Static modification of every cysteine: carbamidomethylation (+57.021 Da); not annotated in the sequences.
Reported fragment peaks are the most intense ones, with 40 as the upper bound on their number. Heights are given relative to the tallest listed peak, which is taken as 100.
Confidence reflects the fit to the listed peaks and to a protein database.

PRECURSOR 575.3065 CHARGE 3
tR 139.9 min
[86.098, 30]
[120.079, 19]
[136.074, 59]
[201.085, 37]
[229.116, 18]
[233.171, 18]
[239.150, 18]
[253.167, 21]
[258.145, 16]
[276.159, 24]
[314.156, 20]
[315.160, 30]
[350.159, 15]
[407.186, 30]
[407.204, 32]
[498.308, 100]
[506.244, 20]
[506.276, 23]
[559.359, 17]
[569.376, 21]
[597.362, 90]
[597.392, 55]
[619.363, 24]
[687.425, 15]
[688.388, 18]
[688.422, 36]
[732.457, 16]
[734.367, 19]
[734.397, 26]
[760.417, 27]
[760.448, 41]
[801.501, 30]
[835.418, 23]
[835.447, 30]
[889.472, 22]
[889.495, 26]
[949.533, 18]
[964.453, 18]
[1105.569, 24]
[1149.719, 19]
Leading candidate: LRIDVYETDIVMEK [99%]
Mods: none
Matched intensity: 53%
Backbone bonds with an ion: 9 of 13
Order not fixed by the main ion series: L1-D4, E13-K14
Fragment matches: b4 = 498.308; b5 = 597.362; imm Y = 136.074; b6 = 760.448; y3 = 407.204; imm L/I = 86.098; y2 = 276.159; b9 = 1105.569; y5 = 619.363; y4 = 506.276; y7 = 835.418; b7 = 889.472; b2-NH3 = 253.167; a5 = 569.376; y6 = 734.367; y8 = 964.453; y2-H2O = 258.145; a6 = 732.457

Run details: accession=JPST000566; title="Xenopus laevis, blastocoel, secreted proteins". The sample was sourced from Xenopus laevis. Protease for the digest: trypsin.